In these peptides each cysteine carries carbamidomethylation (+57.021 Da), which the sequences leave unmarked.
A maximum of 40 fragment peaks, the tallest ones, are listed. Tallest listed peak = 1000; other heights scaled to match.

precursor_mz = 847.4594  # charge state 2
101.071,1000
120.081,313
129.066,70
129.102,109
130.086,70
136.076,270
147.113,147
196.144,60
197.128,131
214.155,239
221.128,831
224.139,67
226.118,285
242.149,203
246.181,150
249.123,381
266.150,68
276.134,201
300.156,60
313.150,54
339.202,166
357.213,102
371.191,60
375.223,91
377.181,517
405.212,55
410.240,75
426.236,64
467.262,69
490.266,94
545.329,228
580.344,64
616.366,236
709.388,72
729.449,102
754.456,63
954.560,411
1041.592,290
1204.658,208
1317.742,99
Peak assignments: 147.113 -> y1, 246.181 -> y2, 375.223 -> y3, 545.329 -> y5, 616.366 -> y6, 729.449 -> y7, 954.560 -> y9, 1041.592 -> y10, 1204.658 -> y11, 1317.742 -> y12, 249.123 -> b2, 377.181 -> b3, 490.266 -> b4, 129.102 -> y1-H2O, 130.086 -> y1-NH3, 357.213 -> y3-H2O, 221.128 -> a2, 129.066 -> int. AG, 214.155 -> int. QL-CO, 226.118 -> int. PQ, 242.149 -> int. QL, 276.134 -> int. FQ, 300.156 -> int. GIE, 313.150 -> int. SPQ, 339.202 -> int. PQI, 371.191 -> int. AGIE, 405.212 -> int. QLY, 410.240 -> int. PQIA, 426.236 -> int. SPQI, 467.262 -> int. PQIAG, 580.344 -> int. PQIAGI, 101.071 -> immonium Q, 120.081 -> immonium F, 136.076 -> immonium Y
Possible peptides:
#1 TFQLYSPQIAGIEVK (confidence 99%)
Precursor error: -2.6 ppm; Share of listed intensity explained: 94%; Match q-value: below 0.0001; Source protein: Large ribosomal subunit protein bL19 (rplS, Q7WGW8); Residues: 77-91; Organism: Bordetella bronchiseptica; Neutral mass: 1692.904 Da

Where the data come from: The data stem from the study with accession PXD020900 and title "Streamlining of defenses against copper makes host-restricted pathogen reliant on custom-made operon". Source organism: Bordetella bronchiseptica. The sample: material: cells; medium: Stainer-Scholte medium. Peptides were produced with trypsin as the protease. The peptides were measured on Q Exactive.